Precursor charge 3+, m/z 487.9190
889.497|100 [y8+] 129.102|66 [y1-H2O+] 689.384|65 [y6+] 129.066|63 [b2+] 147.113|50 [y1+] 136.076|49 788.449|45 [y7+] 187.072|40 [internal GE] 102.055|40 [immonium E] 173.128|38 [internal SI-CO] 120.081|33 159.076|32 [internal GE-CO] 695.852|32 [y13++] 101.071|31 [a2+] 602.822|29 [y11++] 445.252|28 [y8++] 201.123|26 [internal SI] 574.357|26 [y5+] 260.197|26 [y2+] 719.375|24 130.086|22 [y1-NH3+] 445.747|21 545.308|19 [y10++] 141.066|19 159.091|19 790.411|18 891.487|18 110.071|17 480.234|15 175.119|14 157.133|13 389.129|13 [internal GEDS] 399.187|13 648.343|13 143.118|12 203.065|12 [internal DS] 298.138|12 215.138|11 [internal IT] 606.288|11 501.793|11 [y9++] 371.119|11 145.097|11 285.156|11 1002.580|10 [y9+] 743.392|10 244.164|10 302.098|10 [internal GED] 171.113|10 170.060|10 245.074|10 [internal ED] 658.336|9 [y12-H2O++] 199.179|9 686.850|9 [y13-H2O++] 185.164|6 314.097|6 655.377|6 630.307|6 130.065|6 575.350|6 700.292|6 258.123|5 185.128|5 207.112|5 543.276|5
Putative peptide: AGEDSITVDGKEIK
Conf.: confident
Alternative assignments: nothing close
Modified residues: none | Elemental formula: C61H104N16O25 | Theoretical neutral mass: 1460.7359 Da | Error: -0.5 ppm | Cleavages seen: 11 of 13 | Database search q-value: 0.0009 | Observed mass: 1460.735 Da | Residues whose order the peaks leave open: G10-E12

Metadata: Proteolysis was carried out with trypsin.